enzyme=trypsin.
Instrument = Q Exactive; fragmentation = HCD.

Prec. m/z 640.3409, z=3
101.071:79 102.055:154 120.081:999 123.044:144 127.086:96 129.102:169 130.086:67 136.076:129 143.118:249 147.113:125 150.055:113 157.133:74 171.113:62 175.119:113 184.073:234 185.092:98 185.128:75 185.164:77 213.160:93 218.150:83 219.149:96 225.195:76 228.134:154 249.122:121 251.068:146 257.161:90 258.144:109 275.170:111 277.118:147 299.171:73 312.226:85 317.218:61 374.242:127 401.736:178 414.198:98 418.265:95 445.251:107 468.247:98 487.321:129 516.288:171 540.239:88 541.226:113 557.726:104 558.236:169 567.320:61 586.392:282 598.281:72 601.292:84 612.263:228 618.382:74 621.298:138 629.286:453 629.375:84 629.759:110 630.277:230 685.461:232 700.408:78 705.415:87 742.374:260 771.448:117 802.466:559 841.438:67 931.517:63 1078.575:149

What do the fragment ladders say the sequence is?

Precursor m/z 640.3409, charge 3+, neutral mass 1918.001 Da.

From a start of water plus a proton (19.018), the y ions read from the C-terminal end:
y1 147.113: +128.095 = K
y2 218.150: +71.037 = A
y3 317.218: +99.068 = V
y4 418.265: +101.047 = T
y6 618.382: +200.117 = a gap, perhaps L/I + S, or T + V
y7 705.415: +87.033 = S
y8 802.466: +97.051 = P
y9 931.517: +129.051 = E
y10 1078.575: +147.058 = F
Interval from the last y ion to the full peptide (MH+): 840.43 = an unread stretch

From the N-terminus, the b series, with one proton (1.007) as its origin:
b1 171.113: +170.106 = L/I with the terminal +57.02
b2 228.134: +57.021 = G
b3 299.171: +71.037 = A
b4 414.198: +115.027 = D
b? 629.286: +215.088 = a gap, perhaps N + T, or Q + S
b? 742.374: +113.088 = L/I
b? 841.438: +99.064 = V

Partial sequence: (+57.02)-LGAD(215.088 Da)LVFEPS(200.117 Da)TVAK. Mass does not tell L from I, so L stands for either.

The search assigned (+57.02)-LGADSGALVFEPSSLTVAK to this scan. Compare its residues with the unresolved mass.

Gap 215.088 -> SGA (215.091)
Gap 200.117 -> SL (200.116)
Calculated mass 1918.005 Da; observed 1918.001 Da.

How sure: 85%
Peaks accounted for: 147.113 = y1, 218.150 = y2, 317.218 = y3, 418.265 = y4, 618.382 = y6, 705.415 = y7, 802.466 = y8, 401.736 = y8 2+, 931.517 = y9, 1078.575 = y10, 171.113 = b1, 228.134 = b2, 299.171 = b3, 414.198 = b4, 629.286 = b7, 742.374 = b8, 841.438 = b9, 129.102 = y1-H2O, 130.086 = y1-NH3, 540.239 = b6-H2O, 143.118 = a1, 601.292 = a7, 157.133 = int AL-CO, 185.092 = int PS, 185.128 = int AL, 185.164 = int LV-CO, 213.160 = int LV, 249.122 = int FE-CO, 277.118 = int FE, 102.055 = immonium E, 120.081 = immonium F